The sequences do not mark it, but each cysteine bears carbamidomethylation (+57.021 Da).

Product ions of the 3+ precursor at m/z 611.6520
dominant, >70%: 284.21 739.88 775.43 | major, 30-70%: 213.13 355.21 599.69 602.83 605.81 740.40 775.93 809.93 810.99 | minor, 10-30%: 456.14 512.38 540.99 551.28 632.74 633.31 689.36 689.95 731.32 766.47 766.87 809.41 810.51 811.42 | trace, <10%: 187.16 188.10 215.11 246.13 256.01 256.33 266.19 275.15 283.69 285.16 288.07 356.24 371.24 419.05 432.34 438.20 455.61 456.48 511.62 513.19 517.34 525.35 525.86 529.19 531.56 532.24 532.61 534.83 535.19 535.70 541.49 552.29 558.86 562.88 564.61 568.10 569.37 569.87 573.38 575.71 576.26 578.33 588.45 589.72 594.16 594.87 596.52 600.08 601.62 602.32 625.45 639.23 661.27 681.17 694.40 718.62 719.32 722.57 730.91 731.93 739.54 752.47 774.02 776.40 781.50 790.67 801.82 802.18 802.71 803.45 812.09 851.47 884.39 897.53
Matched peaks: {"512.38": "y4", "625.45": "y5", "632.74": "y11++", "689.36": "y12++", "739.88": "y13++", "540.99": "y15+++", "213.13": "b2", "355.21": "b4", "456.14": "b5", "569.37": "b6", "802.18": "y15-H2O++", "551.28": "b6-H2O", "284.21": "y2 or b3", "775.43": "y14++ or b15++", "605.81": "p-H2O+++", "356.24": "b4 isotope", "513.19": "y4 isotope", "552.29": "b6-H2O isotope"}
Proposed peptide: (fo)-LAAATLNTADHTIIDHK (confidence 0.85)
Theoretical neutral mass: 1831.9428 Da
Precursor error: -4.7 ppm
Bond coverage: 6 of 16
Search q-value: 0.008
Neutral mass: 1831.934 Da
Order taken from the database: L1-A2, N7-T12, I14-K17

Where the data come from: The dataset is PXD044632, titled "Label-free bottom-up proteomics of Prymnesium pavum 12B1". The sample was taken from Prymnesium parvum. Protein digestion was performed with trypsin. The instrument in this experiment was Orbitrap Fusion; ions were fragmented by CID. MS2 resolution: low (0.5 m/z tolerance).